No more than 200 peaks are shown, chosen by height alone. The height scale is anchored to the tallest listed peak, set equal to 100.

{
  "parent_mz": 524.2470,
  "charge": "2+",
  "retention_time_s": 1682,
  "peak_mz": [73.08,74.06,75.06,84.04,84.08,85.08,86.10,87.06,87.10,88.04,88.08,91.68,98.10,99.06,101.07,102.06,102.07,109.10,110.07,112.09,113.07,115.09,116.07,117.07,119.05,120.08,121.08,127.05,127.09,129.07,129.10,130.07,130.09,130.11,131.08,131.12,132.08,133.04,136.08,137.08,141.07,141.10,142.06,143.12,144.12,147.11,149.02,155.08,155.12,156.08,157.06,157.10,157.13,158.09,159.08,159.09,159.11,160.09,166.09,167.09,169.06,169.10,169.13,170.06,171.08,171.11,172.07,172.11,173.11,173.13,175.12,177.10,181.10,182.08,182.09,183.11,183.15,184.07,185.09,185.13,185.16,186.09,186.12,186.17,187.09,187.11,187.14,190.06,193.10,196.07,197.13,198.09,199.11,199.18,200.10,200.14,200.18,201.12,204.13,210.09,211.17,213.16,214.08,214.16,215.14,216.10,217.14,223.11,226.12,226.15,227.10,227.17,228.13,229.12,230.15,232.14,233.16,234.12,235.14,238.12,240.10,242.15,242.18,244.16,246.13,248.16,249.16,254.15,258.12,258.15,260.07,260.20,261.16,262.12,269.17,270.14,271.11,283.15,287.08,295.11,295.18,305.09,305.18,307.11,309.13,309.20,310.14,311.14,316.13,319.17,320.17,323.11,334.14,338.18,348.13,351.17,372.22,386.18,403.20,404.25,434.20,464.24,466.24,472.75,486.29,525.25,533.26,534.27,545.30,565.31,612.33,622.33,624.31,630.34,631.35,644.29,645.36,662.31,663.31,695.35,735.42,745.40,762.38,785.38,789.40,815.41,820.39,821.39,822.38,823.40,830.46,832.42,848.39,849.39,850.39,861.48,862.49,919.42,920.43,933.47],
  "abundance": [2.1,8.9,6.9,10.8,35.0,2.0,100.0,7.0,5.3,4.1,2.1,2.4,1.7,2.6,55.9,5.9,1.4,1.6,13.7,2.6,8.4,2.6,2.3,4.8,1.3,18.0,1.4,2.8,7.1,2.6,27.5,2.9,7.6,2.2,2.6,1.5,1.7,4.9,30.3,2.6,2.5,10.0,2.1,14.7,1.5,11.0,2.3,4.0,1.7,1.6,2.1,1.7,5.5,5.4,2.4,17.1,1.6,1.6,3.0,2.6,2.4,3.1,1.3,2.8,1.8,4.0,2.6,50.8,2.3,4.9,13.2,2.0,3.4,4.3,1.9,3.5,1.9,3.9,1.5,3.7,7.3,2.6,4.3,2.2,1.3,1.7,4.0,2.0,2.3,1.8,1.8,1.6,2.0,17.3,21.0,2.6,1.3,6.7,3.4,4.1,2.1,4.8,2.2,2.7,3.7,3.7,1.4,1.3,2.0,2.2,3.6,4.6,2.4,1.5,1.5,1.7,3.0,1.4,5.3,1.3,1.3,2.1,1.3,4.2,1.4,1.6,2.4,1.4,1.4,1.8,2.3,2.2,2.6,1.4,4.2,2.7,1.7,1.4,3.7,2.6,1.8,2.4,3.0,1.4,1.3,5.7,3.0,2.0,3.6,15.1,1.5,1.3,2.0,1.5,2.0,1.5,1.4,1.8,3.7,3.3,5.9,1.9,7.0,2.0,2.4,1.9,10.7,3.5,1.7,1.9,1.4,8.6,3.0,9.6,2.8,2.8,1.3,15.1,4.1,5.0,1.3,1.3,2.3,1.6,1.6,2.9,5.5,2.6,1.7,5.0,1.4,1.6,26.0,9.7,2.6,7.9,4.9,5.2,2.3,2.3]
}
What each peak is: y(1) +R 175.12, y(2) +G 232.14, y(3) +S 319.17, y(4) +D 434.20, y(5) +V 533.26, y(6) +E 662.31, y(7) +W 848.39, y(8) +A 919.42, b(1) +[+57.0215]-A 129.07, b(2) +A 200.10, b(3) +W 386.18, y(1)-NH3 158.09, b(2)-H2O 182.09, a(1) 101.07, a(2) 172.11, imm(E-H2O) 84.04, imm(D) 88.04, imm(E) 102.06, imm(R-NH3) 112.09, imm(W) 159.09, a(1) isotope 102.07, imm(W) isotope 160.09, a(2) isotope 173.11, y(3) isotope 320.17, y(5) isotope 534.27, y(6) isotope 663.31, y(7) isotope 849.39, y(7) 2nd isotope 850.39, y(8) isotope 920.43
Proposed sequence: [+57.0215]-AAWEVDSGR (confidence 85%) / other (confidence 15%)
Formula: C44H66N14O16
Monoisotopic mass: 1046.4781 Da
Precursor mass error: +1.3 ppm
Bonds covered: 8 of 8
Measured neutral mass: 1046.479 Da
Order not shown by the fragments: none

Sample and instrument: Protease for the digest: trypsin. Which fragmentation method? HCD.